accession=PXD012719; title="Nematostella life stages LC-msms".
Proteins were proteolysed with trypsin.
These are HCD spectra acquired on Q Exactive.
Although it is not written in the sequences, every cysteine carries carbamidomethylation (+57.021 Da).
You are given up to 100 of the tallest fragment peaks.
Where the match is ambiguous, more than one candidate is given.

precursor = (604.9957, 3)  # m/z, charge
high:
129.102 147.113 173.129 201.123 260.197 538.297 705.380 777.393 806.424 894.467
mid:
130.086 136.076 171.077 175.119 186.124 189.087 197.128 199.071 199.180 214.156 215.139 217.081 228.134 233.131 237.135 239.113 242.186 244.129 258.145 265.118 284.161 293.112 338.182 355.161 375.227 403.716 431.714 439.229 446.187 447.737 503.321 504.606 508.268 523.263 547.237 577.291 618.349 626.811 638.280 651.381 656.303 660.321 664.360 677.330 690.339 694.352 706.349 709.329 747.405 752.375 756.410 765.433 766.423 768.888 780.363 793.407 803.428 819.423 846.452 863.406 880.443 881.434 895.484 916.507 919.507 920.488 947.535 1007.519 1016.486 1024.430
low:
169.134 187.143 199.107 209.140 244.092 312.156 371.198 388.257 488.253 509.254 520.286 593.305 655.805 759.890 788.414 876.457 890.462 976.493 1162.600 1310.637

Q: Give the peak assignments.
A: 173.129 a2, 260.197 y2, 129.102 y1-18, 806.424 y7, 894.467 b8, 147.113 y1, 538.297 b5, 705.380 y6, 201.123 b2, 777.393 b14^2, 439.229 b4, 130.086 y1-17, 765.433 b7, 239.113 internal TH, 375.227 y3, 651.381 b6, 338.182 internal THV, 503.321 y4, 447.737 b8^2, 768.888 b14-17^2, 197.128 internal LT-18, 919.507 y8, 244.129 internal DK, 446.187 internal SDKD, 284.161 b3-18, 756.410 y13^2, 237.135 internal HV, 215.139 internal LT, 242.186 y2-18, 403.716 y7^2, 171.077 internal TS-18, 504.606 y13^3, 618.349 y5, 747.405 b7-18, 189.087 internal TS, 228.134 internal LN, 1162.600 y10, 187.143 internal LT-28, 876.457 b8-18, 788.414 y7-18, 244.092 internal NE, 520.286 b5-18, 209.140 internal HV-28

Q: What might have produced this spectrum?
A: SLTHVLNELTSDKDLK
Confidence: 99%